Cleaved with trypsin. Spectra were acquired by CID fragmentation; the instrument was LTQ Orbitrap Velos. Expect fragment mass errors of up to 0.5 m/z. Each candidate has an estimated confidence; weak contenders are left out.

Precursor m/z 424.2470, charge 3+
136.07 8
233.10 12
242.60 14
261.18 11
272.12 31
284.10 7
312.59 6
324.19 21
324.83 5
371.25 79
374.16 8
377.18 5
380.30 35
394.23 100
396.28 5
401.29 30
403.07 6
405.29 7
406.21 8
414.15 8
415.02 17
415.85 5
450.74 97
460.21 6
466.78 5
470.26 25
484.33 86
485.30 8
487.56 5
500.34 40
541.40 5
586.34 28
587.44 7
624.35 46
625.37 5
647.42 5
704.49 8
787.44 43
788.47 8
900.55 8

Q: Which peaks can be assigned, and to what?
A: y2 +PR = 272.12, y4 +LV = 484.33, y4++ = 242.60, y5 +Y = 647.42, y5++ = 324.19, y6 +G = 704.49, y7++ +P = 401.29, b4 = 470.26, b5++ +P = 284.10, b6 +G = 624.35, b6++ = 312.59, b7 +Y = 787.44, b7++ = 394.23, b9++ +LV = 500.34, y3 or b3 = 371.25, y8++ or b8++ = 450.74, imm(Y) = 136.07, y4 isotope = 485.30, b6 isotope = 625.37, b7 isotope = 788.47

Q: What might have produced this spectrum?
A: RVDVPGYLVPR
Confidence: 0.99

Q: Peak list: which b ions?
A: b4, b5, b6, b7 and b9.

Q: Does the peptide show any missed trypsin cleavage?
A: 1; cleavage was missed after R1.

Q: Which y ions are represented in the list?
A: y2, y4, y5, y6 and y7.